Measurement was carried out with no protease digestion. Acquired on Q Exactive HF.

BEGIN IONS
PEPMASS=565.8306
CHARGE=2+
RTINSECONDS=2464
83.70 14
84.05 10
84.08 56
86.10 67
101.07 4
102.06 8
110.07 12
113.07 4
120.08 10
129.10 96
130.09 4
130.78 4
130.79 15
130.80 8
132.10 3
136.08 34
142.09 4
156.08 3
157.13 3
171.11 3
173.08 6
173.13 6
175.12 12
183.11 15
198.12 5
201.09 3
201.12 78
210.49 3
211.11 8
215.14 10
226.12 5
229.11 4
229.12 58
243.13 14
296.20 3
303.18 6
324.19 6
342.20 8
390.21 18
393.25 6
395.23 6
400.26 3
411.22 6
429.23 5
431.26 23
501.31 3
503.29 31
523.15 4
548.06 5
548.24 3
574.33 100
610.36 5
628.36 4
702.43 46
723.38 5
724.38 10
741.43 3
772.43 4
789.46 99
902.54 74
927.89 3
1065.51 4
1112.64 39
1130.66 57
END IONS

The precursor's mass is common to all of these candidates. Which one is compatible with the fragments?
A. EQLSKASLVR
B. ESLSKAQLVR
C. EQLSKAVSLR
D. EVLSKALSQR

Answer: D (EVLSKALSQR).

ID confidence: high
Fragment matches: 84.05 = immonium E-H2O, 84.08 = immonium K-NH3, 86.10 = immonium L/I, 101.07 = immonium Q, 102.06 = a1, 175.12 = y1, 201.12 = a2, 211.11 = b2-H2O, 229.12 = b2, 303.18 = y2, 324.19 = b3-H2O, 342.20 = b3, 390.21 = y3, 395.23 = y7^2, 400.26 = LSKA internal, 411.22 = b4-H2O, 429.23 = b4, 501.31 = y9^2, 503.29 = y4, 574.33 = y5, 610.36 = b6-H2O, 628.36 = b6, 702.43 = y6, 772.43 = y7-NH3, 789.46 = y7, 902.54 = y8, 1130.66 = prec